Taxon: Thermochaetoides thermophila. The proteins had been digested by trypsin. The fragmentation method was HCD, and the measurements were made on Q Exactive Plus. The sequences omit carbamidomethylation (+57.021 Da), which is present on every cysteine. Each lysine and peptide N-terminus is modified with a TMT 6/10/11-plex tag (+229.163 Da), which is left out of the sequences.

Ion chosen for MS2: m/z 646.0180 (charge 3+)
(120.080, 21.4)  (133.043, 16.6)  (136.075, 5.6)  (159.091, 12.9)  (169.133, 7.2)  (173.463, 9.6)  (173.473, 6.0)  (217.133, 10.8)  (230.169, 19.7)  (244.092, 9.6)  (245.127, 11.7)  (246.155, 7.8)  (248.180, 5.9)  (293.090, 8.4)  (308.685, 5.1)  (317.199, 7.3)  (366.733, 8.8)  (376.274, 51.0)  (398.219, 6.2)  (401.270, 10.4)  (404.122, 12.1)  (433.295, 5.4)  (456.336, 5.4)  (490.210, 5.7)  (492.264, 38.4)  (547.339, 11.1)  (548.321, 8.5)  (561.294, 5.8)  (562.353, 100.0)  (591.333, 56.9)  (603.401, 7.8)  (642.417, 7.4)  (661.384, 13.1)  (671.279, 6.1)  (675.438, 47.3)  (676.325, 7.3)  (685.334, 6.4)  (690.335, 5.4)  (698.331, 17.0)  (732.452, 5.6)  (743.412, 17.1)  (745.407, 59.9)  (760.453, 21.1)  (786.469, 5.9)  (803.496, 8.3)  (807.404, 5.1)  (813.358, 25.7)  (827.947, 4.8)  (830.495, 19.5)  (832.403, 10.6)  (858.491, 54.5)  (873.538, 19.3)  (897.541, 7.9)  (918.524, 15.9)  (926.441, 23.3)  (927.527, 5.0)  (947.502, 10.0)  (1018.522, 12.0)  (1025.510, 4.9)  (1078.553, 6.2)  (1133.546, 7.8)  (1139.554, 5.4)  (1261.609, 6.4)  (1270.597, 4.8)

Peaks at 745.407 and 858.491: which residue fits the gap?
A residue mass of 113.084, that of leucine or isoleucine (L/I), matches the observed gap of 113.084.

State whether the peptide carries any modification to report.
Yes, deamidation on N8.

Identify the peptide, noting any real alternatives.
FDVPGLCN(+0.98)QIWK
Probability: 0.99

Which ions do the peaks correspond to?
y2 at 562.353, b5 at 745.407, b3 at 591.333, b6 at 858.491, y1 at 376.274, y3 at 675.438, b2 at 492.264, imm(F) at 120.080, cleaved tag at 230.169, a6 at 830.495, imm(C(cam)) at 133.043, y5 at 918.524, imm(W) at 159.091, internal-CN(+0.98)Q at 404.122, b7 at 1018.522, internal-N(+0.98)Q at 244.092, y4 at 803.496, b8 at 1133.546, b9 at 1261.609, y6 at 1078.553, internal-PGLCN(+0.98)Q at 671.279, y4-NH3 at 786.469

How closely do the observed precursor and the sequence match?
Expected m/z 646.0183; deviation -0.4 ppm.